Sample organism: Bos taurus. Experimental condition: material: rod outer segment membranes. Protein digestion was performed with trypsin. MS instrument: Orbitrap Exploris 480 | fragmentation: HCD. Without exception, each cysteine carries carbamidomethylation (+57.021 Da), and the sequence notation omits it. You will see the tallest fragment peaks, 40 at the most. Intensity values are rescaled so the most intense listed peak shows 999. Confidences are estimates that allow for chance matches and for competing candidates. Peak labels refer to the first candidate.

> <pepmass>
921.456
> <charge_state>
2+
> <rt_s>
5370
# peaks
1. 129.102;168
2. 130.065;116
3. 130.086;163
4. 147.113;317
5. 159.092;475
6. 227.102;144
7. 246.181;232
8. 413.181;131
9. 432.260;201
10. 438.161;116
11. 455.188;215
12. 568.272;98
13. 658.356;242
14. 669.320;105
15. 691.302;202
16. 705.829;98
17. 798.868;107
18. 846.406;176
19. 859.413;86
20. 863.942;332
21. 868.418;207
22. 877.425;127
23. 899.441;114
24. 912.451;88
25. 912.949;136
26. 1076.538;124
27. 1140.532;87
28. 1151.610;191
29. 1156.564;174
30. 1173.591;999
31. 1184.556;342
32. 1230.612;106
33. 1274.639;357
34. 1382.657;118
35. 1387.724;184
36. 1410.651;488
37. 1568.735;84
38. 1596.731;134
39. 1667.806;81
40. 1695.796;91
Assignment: no peptide assigned